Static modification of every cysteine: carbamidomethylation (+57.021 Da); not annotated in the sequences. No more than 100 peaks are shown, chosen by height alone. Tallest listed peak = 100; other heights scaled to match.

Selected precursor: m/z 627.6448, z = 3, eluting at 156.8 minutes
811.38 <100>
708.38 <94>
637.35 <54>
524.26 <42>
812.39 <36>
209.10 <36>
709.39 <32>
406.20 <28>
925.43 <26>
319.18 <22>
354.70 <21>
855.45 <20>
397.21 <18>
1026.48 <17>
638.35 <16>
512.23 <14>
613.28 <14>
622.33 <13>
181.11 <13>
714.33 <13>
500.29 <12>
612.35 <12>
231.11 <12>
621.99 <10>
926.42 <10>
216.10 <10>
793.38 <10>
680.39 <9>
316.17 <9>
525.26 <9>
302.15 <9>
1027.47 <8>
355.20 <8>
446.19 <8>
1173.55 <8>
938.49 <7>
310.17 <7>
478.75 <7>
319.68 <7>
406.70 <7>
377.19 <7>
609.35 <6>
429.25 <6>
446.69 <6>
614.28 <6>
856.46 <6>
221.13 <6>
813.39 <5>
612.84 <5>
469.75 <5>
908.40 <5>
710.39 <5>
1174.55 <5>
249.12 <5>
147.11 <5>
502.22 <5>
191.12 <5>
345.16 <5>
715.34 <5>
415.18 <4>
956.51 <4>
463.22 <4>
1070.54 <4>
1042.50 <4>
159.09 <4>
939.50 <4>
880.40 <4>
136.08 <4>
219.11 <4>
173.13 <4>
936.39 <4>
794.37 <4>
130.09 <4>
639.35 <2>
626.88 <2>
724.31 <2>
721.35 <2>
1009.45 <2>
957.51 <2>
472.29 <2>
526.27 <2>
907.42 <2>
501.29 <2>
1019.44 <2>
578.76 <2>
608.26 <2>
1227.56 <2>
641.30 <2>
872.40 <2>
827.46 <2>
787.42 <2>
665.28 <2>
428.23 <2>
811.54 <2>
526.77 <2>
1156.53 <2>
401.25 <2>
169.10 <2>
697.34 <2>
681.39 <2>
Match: HAPAFLAFTNPTTN[+0.9840]SYK
Confidence: 99%
Modified residues: deamidation on N14; Elemental formula: C87H125N21O26; Error: +1.1 ppm; Backbone bonds with an ion: 14 of 16; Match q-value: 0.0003; Neutral mass: 1879.913 Da; Residues whose order the peaks leave open: H1-A2, P3-A4
Assignments:
- 130.09: y1-17
- 136.08: immonium Y
- 147.11: y1
- 169.10: AP internal
- 181.11: a2
- 191.12: AF-28 internal
- 209.10: b2
- 216.10: TN internal
- 219.11: AF internal
- 221.13: FT-28 internal
- 231.11: FT-18 internal
- 249.12: FT internal
- 310.17: y2
- 316.17: PAF internal
- 319.18: b6(2+)
- 319.68: b6(2+) 13C
- 354.70: b7(2+)
- 355.20: b7(2+) 13C
- 377.19: b4
- 397.21: y3
- 406.20: y7(2+)
- 406.70: y7(2+) 13C
- 415.18: PTTN[+0.9840] internal
- 428.23: b8(2+)
- 429.25: PAFL internal
- 463.22: y8(2+)
- 469.75: b9-18(2+)
- 478.75: b9(2+)
- 500.29: PAFLA internal
- 501.29: PAFLA internal 13C
- 502.22: PTTN[+0.9840]S internal
- 512.23: y4
- 524.26: b5
- 525.26: b5 13C
- 526.27: b5 13C2
- 578.76: y10-17(2+)
- 609.35: a6
- 613.28: y5
- 614.28: y5 13C
- 637.35: b6
- 638.35: b6 13C
- 665.28: PTTN[+0.9840]SY internal
- 680.39: a7
- 681.39: a7 13C
- 708.38: b7
- 709.39: b7 13C
- 710.39: b7 13C2
- 714.33: y6
- 715.34: y6 13C
- 793.38: y7-18
- 794.37: y7-18 13C
- 811.38: y7
- 812.39: y7 13C
- 813.39: y7 13C2
- 827.46: a8
- 855.45: b8
- 856.46: b8 13C
- 907.42: y8-18
- 908.40: y8-17
- 925.43: y8
- 926.42: y8 13C
- 938.49: b9-18
- 939.50: b9-18 13C
- 1009.45: y9-17
- 1026.48: y9
- 1070.54: b10
- 1156.53: y10-17
- 1173.55: y10
- 1174.55: y10 13C

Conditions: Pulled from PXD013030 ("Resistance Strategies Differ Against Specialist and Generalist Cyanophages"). Experimental condition: organism: Synechococcus; treatment: cyanophage infection. Proteins were cut into peptides with trypsin. MS/MS on Q Exactive, fragmentation by HCD.